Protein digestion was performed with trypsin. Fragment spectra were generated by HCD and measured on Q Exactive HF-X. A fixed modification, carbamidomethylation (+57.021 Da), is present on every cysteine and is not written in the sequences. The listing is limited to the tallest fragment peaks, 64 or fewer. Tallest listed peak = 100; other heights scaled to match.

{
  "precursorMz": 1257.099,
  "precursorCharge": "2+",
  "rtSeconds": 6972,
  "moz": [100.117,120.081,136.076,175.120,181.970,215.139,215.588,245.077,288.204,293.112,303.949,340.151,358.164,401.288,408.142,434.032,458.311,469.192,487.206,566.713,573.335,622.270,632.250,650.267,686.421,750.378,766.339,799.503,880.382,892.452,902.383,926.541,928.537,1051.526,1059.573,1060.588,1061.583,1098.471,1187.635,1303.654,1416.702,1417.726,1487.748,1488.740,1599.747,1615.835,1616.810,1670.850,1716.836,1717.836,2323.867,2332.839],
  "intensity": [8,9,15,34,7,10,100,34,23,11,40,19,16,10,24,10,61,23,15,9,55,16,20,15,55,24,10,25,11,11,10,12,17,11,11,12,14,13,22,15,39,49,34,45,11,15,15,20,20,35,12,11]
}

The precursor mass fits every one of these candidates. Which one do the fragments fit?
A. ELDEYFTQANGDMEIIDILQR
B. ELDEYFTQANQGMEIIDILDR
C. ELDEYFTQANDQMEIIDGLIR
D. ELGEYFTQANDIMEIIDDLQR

Choose C, ELDEYFTQANDQMEIIDGLIR.

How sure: 99%
Fragment ions:
120.081  imm. F
136.076  imm. Y
175.120  y1
215.139  a2
245.077  int(DE)
288.204  y2
293.112  int(EY)
340.151  b3-H2O
358.164  b3
401.288  y3
408.142  int(DEY)
458.311  y4
469.192  b4-H2O
487.206  b4
573.335  y5
622.270  a5
632.250  b5-H2O
650.267  b5
686.421  y6
799.503  y7
880.382  b7-H2O
928.537  y8
1059.573  y9
1187.635  y10
1416.702  y12
1487.748  y13
1488.740  y13 isotope
1615.835  y14
1716.836  y15
1717.836  y15 isotope